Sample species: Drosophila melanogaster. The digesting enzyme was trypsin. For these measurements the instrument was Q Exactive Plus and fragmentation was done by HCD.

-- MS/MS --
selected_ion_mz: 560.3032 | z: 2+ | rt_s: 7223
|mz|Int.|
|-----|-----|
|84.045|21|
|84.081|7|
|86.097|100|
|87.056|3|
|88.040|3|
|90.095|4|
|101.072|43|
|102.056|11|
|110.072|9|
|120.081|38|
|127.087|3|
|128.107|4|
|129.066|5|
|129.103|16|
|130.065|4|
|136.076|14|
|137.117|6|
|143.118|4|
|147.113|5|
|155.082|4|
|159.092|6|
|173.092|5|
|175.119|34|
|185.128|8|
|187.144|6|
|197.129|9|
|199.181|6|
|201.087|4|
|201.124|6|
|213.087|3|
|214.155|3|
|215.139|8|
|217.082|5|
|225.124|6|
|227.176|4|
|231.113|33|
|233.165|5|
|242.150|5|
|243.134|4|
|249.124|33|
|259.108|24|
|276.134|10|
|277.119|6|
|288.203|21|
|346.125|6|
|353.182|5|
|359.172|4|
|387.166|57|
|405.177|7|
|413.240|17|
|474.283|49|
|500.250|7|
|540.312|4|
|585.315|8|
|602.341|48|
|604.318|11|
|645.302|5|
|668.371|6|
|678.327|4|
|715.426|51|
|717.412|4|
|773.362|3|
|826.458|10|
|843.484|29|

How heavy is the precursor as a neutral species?
Applying (m/z − 1.00728) × 2 yields 1118.592 Da.

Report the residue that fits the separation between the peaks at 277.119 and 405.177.
A difference of 128.058 is observed; it matches glutamine (Q), residue mass 128.059.

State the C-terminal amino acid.
Arginine (R)

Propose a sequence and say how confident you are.
EFQLQWLR
Confidence in the match: 0.99
Other contenders: none in contention

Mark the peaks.
84.045 (immonium E-18), 86.097 (immonium L/I), 101.072 (immonium Q), 102.056 (a(1)), 120.081 (immonium F), 159.092 (immonium W), 175.119 (y(1)), 214.155 (internal-QL-28), 242.150 (internal-QL), 249.124 (a(2)), 259.108 (b(2)-18), 276.134 (internal-FQ), 277.119 (b(2)), 288.203 (y(2)), 387.166 (b(3)-18), 405.177 (b(3)), 474.283 (y(3)), 500.250 (b(4)-18), 585.315 (y(4)-17), 602.341 (y(4)), 715.426 (y(5)), 826.458 (y(6)-17), 843.484 (y(6))

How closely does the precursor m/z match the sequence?
Against the calculated m/z of 560.3009, the error is +4.1 ppm.

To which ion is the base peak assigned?
Ion immonium L/I is the peak at m/z 86.097: the immonium ion of leucine or isoleucine.

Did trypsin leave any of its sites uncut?
It has none.